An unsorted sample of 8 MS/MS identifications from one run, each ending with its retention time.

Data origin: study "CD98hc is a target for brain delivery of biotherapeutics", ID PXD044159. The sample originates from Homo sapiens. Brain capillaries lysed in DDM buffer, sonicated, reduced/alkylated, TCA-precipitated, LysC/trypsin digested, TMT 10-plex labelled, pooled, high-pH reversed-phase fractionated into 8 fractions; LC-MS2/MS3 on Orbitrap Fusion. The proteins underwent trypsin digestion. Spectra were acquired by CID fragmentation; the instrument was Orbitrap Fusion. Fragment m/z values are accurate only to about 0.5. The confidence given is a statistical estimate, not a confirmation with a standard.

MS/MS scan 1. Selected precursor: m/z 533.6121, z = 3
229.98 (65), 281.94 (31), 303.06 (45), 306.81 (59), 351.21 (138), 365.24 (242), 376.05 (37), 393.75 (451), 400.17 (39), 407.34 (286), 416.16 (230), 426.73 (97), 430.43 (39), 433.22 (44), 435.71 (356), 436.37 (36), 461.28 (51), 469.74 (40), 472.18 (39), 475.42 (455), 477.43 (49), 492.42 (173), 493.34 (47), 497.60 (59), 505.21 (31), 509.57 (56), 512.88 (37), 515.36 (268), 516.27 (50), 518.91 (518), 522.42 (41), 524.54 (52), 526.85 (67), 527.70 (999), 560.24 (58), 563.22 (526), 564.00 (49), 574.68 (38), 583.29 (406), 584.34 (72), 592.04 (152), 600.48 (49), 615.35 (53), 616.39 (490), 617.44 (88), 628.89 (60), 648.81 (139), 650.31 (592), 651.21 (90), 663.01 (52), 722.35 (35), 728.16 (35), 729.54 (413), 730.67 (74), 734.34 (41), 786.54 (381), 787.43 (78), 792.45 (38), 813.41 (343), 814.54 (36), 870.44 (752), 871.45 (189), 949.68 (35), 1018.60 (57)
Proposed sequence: (tmt)-SLWIGYSFLM(ox)H (prob. 0.99)
Peak annotations: 303.06 = y2 | 416.16 = y3 | 563.22 = y4 | 650.31 = y5 | 813.41 = y6 | 407.34 = y6(2+) | 870.44 = y7 | 435.71 = y7(2+) | 492.42 = y8(2+) | 430.43 = b2 | 616.39 = b3 | 729.54 = b4 | 365.24 = b4(2+) | 786.54 = b5 | 393.75 = b5(2+) | 949.68 = b6 | 475.42 = b6(2+) | 518.91 = b7(2+) | 648.81 = b9(2+) | 426.73 = y7-H2O(2+) | 1018.60 = b7-H2O | 583.29 = b8-H2O(2+) | 527.70 = parent-H2O(3+) | 617.44 = b3 M+1 | 651.21 = y5 M+1 | 730.67 = b4 M+1 | 787.43 = b5 M+1 | 814.54 = y6 M+1 | 871.45 = y7 M+1
Elution time: 170.9 minutes

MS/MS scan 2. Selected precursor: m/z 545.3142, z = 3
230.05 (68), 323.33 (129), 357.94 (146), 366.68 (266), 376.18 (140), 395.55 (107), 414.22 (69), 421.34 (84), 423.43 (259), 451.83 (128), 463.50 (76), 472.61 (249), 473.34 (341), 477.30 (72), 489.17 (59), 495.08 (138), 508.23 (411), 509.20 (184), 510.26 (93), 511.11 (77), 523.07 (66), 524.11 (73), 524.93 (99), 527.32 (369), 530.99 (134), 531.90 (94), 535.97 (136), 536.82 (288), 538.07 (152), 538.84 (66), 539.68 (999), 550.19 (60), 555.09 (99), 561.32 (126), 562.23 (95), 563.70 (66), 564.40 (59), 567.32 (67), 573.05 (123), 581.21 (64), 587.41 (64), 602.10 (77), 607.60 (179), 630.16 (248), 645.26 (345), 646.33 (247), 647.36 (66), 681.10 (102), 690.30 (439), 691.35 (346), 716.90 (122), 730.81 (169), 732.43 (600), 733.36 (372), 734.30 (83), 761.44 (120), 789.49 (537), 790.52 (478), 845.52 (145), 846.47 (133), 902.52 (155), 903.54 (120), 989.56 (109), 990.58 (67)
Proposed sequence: (tmt)-ALFEVISHSFVR (prob. 0.99)
Peak annotations: 421.34 = y3 | 508.23 = y4 | 645.26 = y5 | 323.33 = y5(2+) | 732.43 = y6 | 366.68 = y6(2+) | 845.52 = y7 | 423.43 = y7(2+) | 472.61 = y8(2+) | 414.22 = b2 | 561.32 = b3 | 690.30 = b4 | 789.49 = b5 | 902.52 = b6 | 451.83 = b6(2+) | 989.56 = b7 | 563.70 = b8(2+) | 607.60 = b9(2+) | 681.10 = b10(2+) | 730.81 = b11(2+) | 761.44 = a5 | 539.68 = parent-H2O(3+) | 509.20 = y4 M+1 | 733.36 = y6 M+1 | 990.58 = b7 M+1
Elution time: 154.1 minutes

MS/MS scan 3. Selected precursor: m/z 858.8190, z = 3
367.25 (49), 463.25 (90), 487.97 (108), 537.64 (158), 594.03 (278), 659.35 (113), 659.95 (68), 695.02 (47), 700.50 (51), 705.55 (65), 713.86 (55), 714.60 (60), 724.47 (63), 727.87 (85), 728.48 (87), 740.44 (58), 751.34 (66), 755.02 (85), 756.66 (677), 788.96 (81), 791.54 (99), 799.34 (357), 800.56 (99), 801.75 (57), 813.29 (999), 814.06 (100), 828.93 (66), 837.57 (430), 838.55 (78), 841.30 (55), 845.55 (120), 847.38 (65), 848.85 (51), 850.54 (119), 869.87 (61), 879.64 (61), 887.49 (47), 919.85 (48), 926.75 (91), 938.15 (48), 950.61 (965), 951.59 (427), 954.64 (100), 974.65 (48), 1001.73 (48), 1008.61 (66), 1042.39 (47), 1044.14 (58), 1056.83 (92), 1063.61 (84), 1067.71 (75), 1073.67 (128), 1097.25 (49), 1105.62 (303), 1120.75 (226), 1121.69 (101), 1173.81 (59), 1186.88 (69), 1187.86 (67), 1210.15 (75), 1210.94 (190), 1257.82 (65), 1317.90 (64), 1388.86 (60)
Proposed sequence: (tmt)-PLFLHHVIMHGIPNFESK(tmt) (prob. 0.99)
Peak annotations: 463.25 = y2 | 950.61 = y6 | 1063.61 = y7 | 1120.75 = y8 | 1257.82 = y9 | 1388.86 = y10 | 695.02 = y10(2+) | 938.15 = y14(2+) | 700.50 = b4 | 837.57 = b5 | 974.65 = b6 | 487.97 = b6(2+) | 1073.67 = b7 | 537.64 = b7(2+) | 1186.88 = b8 | 594.03 = b8(2+) | 1317.90 = b9 | 659.35 = b9(2+) | 727.87 = b10(2+) | 756.66 = b11(2+) | 813.29 = b12(2+) | 1056.83 = b16(2+) | 838.55 = b5 M+1 | 951.59 = y6 M+1 | 1121.69 = y8 M+1
Elution time: 121.4 minutes

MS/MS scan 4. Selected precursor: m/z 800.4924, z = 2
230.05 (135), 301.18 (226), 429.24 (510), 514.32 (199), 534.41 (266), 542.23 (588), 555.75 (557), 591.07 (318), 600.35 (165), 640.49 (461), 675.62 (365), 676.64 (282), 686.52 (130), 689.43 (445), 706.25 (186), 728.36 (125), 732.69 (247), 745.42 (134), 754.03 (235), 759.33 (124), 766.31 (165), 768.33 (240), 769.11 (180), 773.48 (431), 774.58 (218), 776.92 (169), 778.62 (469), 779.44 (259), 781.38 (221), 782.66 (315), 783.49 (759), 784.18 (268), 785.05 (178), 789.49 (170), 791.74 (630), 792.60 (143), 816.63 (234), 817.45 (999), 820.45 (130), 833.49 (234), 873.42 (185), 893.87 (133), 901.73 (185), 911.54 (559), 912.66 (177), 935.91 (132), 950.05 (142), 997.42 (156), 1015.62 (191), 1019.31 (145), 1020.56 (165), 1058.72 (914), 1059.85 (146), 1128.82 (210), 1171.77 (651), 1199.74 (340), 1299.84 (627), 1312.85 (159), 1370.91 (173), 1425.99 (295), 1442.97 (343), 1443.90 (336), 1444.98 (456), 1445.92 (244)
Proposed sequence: (tmt)-AQLFQPTIALLR (prob. 0.99)
Peak annotations: 686.52 = y6 | 783.49 = y7 | 911.54 = y8 | 1058.72 = y9 | 1171.77 = y10 | 1299.84 = y11 | 301.18 = b1 | 429.24 = b2 | 542.23 = b3 | 689.43 = b4 | 817.45 = b5 | 1015.62 = b7 | 1128.82 = b8 | 1199.74 = b9 | 1312.85 = b10 | 1425.99 = b11 | 514.32 = a3 | 789.49 = a5 | 791.74 = parent-H2O(2+) | 912.66 = y8 M+1 | 1059.85 = y9 M+1
Elution time: 160.0 minutes

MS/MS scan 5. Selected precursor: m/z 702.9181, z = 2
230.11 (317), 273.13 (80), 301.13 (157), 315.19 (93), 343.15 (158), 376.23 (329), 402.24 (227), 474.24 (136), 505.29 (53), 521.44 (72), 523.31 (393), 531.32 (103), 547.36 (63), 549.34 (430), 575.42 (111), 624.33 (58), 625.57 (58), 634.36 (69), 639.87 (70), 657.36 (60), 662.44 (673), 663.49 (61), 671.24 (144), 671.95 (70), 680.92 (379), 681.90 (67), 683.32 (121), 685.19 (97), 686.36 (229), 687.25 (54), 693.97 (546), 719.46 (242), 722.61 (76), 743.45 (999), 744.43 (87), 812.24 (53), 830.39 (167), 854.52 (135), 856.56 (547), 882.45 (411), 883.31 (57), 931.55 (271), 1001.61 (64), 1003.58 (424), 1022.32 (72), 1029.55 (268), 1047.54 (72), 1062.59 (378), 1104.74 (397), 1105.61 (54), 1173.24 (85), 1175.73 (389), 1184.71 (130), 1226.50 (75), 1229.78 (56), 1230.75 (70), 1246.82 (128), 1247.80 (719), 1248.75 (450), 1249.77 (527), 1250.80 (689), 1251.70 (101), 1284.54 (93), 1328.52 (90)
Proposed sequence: (tmt)-ATFLGYFK(tmt) (prob. 0.99)
Peak annotations: 376.23 = y1 | 523.31 = y2 | 686.36 = y3 | 743.45 = y4 | 856.56 = y5 | 1003.58 = y6 | 1104.74 = y7 | 301.13 = b1 | 402.24 = b2 | 549.34 = b3 | 662.44 = b4 | 719.46 = b5 | 882.45 = b6 | 1029.55 = b7 | 505.29 = y2-H2O | 531.32 = b3-H2O | 273.13 = a1 | 521.44 = a3 | 634.36 = a4 | 854.52 = a6 | 1001.61 = a7 | 693.97 = parent-H2O(2+) | 663.49 = b4 M+1 | 687.25 = y3 M+1 | 744.43 = y4 M+1 | 883.31 = b6 M+1 | 1105.61 = y7 M+1
Elution time: 134.2 minutes

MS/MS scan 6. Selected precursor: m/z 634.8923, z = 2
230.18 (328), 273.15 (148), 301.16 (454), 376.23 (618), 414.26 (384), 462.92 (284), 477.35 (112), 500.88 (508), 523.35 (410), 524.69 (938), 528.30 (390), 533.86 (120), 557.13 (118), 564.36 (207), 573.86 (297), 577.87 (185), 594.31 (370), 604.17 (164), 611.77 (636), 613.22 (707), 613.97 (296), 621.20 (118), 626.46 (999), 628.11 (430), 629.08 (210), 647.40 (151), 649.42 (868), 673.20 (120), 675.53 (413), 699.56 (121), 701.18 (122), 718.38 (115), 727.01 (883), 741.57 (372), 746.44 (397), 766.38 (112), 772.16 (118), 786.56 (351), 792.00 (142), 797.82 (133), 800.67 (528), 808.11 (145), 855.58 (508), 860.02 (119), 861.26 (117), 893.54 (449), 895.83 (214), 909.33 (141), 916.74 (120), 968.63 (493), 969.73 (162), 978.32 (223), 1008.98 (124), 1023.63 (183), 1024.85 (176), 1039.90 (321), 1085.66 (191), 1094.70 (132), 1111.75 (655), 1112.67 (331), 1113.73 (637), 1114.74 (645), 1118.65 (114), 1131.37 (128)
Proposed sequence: (tmt)-ALNFAFK(tmt) (prob. 0.99)
Peak annotations: 376.23 = y1 | 523.35 = y2 | 594.31 = y3 | 741.57 = y4 | 855.58 = y5 | 968.63 = y6 | 301.16 = b1 | 414.26 = b2 | 528.30 = b3 | 675.53 = b4 | 746.44 = b5 | 893.54 = b6 | 273.15 = a1 | 647.40 = a4 | 969.73 = y6 M+1
Elution time: 119.8 minutes

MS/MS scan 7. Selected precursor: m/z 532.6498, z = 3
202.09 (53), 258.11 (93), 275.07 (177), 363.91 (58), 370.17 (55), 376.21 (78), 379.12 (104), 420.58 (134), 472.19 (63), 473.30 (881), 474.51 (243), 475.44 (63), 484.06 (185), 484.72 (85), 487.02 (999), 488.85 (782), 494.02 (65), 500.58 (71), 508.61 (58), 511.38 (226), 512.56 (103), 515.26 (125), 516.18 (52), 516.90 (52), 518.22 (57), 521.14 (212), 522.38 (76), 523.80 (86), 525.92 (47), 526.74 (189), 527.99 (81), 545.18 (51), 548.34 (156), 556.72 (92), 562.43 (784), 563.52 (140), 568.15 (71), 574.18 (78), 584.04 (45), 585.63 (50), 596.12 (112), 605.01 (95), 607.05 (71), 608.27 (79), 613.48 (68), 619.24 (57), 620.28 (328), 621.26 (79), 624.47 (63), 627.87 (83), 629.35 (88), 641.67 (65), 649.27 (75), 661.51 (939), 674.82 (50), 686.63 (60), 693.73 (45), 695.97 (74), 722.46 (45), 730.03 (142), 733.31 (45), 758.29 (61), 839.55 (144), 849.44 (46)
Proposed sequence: HHLQIPIHFPK(tmt) (prob. 0.99)
Peak annotations: 376.21 = y1 | 473.30 = y2 | 620.28 = y3 | 379.12 = y4(2+) | 484.72 = y6(2+) | 605.01 = y8(2+) | 661.51 = y9(2+) | 730.03 = y10(2+) | 487.02 = y10(3+) | 275.07 = b2 | 629.35 = b5 | 839.55 = b7 | 420.58 = b7(2+) | 488.85 = b8(2+) | 562.43 = b9(2+) | 370.17 = b3-H2O | 526.74 = parent-H2O(3+) | 621.26 = y3 M+1
Elution time: 73.5 minutes

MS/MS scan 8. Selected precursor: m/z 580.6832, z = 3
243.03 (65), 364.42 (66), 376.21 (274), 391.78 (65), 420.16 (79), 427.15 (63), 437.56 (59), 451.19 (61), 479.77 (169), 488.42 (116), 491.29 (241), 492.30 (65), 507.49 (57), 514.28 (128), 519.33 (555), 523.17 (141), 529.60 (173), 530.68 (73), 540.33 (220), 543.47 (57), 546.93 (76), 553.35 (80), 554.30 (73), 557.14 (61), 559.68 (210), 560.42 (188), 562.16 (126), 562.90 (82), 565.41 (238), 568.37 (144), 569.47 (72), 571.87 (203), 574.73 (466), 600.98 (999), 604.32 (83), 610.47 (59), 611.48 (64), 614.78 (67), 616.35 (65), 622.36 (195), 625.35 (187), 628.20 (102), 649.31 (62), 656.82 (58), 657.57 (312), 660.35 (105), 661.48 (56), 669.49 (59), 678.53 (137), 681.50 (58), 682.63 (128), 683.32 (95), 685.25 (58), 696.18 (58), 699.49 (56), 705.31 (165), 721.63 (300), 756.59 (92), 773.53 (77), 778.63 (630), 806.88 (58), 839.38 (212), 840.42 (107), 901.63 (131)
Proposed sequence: AINQIAAALFTIHK(tmt) (prob. 0.99)
Peak annotations: 376.21 = y1 | 565.41 = y8(2+) | 600.98 = y9(2+) | 657.57 = y10(2+) | 721.63 = y11(2+) | 778.63 = y12(2+) | 519.33 = y12(3+) | 427.15 = b4 | 540.33 = b5 | 611.48 = b6 | 507.49 = b10(2+) | 683.32 = b13(2+) | 574.73 = parent-H2O(3+)
Elution time: 142.5 minutes